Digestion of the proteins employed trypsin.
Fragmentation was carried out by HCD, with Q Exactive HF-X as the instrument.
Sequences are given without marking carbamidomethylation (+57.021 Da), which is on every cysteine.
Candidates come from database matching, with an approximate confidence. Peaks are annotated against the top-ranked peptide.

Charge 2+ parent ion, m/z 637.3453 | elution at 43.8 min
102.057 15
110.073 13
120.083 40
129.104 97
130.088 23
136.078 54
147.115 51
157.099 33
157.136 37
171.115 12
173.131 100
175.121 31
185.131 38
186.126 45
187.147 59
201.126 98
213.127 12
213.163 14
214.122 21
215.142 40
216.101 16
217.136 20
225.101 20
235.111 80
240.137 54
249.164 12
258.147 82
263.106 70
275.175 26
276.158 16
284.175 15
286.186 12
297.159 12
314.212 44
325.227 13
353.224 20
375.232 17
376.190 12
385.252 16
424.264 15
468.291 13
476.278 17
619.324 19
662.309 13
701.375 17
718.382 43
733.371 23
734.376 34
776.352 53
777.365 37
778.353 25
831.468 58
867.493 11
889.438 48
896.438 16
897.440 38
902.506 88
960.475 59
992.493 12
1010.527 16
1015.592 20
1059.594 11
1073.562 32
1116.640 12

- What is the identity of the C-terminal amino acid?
  Lysine (K).

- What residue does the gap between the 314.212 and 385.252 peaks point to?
  Difference 71.040, in line with alanine (A) (residue mass 71.037).

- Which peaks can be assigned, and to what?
  y1: 147.12
y2: 275.18
y5: 662.31
y6: 776.35
y7: 889.44
y8: 960.48
y9: 1073.56
b2: 201.13
b3: 314.21
b4: 385.25
y1-H2O: 129.10
y1-NH3: 130.09
y2-NH3: 258.15
a2: 173.13
imm E: 102.06

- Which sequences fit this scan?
  SLLALNEEEQK, probability 99%

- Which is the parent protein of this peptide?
  Nucleoid occlusion protein (noc, A0A2R8A4P8, Carnobacterium divergens), residues 200 to 210.